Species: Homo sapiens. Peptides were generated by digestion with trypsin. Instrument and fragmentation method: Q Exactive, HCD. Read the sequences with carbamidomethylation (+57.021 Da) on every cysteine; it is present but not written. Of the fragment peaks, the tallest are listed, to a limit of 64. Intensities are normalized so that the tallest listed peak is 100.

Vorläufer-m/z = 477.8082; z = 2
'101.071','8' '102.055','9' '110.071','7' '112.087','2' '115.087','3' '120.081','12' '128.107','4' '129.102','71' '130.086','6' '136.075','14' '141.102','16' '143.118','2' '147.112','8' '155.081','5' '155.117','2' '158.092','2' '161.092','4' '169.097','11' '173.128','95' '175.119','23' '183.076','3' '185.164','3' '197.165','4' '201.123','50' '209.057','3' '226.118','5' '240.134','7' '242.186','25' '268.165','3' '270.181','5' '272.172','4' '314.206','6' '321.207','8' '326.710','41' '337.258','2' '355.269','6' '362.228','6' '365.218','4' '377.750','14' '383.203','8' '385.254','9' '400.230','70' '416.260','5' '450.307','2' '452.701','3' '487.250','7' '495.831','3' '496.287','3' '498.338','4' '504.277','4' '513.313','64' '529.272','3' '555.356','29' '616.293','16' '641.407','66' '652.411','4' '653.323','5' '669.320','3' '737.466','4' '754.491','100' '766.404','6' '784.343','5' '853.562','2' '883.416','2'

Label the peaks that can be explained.
y1 +R at 175.119, y3 +PQ at 400.230, y4 +I at 513.313, y5 +K at 641.407, y5++ at 321.207, y6 +L at 754.491, y6++ at 377.750, y7 +V at 853.562, b2 +TV at 201.123, b3 +L at 314.206, y1-NH3 at 158.092, y3-NH3 at 383.203, y4-NH3 at 496.287, y6-NH3 at 737.466, a2 at 173.128, int. PQ at 226.118, int. LK at 242.186, int. LKI at 355.269, immonium Q at 101.071, immonium R-NH3 at 112.087

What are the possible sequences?
TVLKIPQR - secure

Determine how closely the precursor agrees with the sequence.
The calculated value is m/z 477.8084, and the resulting error is -0.4 ppm.

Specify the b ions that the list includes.
b2 and b3.

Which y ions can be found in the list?
y1, y3, y4, y5, y6 and y7.

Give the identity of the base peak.
Peak at m/z 754.491, assigned y6: the last 6 residues (LKIPQR), charge 1+.